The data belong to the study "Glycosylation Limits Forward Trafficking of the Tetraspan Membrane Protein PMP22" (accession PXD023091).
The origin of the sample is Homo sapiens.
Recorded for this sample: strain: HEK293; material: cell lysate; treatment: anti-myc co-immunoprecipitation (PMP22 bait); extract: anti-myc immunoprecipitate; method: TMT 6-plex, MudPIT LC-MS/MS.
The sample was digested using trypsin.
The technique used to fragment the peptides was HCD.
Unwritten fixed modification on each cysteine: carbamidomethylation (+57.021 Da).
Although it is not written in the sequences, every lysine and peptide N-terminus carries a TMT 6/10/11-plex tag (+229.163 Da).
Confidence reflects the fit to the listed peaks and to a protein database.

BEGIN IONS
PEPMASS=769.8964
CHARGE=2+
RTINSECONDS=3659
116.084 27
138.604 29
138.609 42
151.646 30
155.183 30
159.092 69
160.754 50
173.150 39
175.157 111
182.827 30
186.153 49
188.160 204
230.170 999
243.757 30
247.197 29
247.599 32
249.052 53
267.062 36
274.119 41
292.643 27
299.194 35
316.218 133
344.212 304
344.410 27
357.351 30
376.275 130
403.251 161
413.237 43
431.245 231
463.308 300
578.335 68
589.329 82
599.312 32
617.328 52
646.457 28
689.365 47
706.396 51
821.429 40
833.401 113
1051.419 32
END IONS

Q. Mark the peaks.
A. whole tag = 230.170, b1 = 344.212, y2 = 463.308, b2 = 431.245, a2 = 403.251, a1 = 316.218, y1 = 376.275, b5 = 833.401, a3 = 589.329, immonium W = 159.092, y3 = 578.335, b3 = 617.328, y4 = 706.396, y4-NH3 = 689.365, b2-H2O = 413.237, SW internal = 274.119, y5 = 821.429, b3-H2O = 599.312

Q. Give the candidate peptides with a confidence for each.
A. NSWTDQDSK
P(correct): 99%

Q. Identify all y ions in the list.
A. y1, y2, y3, y4 and y5.

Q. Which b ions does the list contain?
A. b1, b2, b3 and b5.

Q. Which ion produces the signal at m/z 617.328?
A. m/z 617.328 represents b3, namely the first 3 residues (NSW), charge 1+.

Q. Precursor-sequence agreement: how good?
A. Taking 769.8962 as the calculated m/z, the error equals +0.3 ppm.